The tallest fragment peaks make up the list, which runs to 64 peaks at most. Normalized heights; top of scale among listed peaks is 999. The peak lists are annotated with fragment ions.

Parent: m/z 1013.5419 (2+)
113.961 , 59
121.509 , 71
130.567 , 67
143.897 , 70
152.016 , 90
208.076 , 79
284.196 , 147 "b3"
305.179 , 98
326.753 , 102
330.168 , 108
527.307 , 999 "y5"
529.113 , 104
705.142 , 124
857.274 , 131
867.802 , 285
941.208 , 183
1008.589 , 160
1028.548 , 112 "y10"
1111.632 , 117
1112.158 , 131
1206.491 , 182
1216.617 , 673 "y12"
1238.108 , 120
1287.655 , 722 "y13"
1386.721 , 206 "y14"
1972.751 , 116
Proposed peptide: IIGLDQVAGMSETALPGAFK[Label:13C(6)15N(2)]
Assignment confidence: fairly high, 90%
Alternative assignments: n/a
Modifications: a heavy SILAC label on K20
Theoretical neutral mass: 2025.0696 Da
Precursor mass error: -0.2 ppm
Share of listed intensity explained: 54%
Bond coverage: 6 of 19
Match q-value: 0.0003
Measured neutral mass: 2025.069 Da

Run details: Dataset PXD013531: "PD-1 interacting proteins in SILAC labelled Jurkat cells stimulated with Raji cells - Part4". Sampled organism(s): Homo sapiens. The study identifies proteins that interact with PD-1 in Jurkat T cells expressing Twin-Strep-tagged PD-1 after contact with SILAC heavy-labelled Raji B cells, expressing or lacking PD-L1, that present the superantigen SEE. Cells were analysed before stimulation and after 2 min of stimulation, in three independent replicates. Sample details: strain: Jurkat T cells with heavy-labelled Raji B cells; material: PD-1-OST affinity-purified complexes from cell lysate; extract: Strep-Tactin affinity purification. Protease: trypsin. Acquisition was done on Orbitrap Fusion Lumos. Processing: isotope clusters collapsed and converted to charge 1; other peaks left as measured.